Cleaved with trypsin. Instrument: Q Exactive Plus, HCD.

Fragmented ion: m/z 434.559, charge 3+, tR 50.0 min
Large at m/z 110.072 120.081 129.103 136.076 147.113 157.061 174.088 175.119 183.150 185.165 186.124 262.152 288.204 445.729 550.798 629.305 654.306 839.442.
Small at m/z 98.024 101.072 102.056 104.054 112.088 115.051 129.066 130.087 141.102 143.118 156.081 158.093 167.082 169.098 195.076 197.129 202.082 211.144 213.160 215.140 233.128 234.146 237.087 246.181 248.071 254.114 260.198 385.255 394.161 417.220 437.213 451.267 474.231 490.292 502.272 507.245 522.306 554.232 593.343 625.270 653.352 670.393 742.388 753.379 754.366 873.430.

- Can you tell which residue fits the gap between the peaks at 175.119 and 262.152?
  The two peaks differ by 87.033; this matches serine (S), residue mass 87.032.

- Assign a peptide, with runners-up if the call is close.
  NSPLPYRPDSR (99%)

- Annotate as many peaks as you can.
  112.088 Imm-R-NH3, 136.076 Imm-Y, 158.093 y1-NH3, 174.088 a2, 175.119 y1, 202.082 b2, 262.152 y2, 437.213 y7-NH3 2+, 445.729 y7 2+, 474.231 y4, 502.272 y8 2+, 550.798 y9 2+, 629.305 internal PYRPD, 873.430 y7-NH3

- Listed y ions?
  y1, y2, y4, y7, y8 and y9.

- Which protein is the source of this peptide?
  Actin-binding LIM protein 1 (Ablim1, Q8K4G5), residues 573 to 583.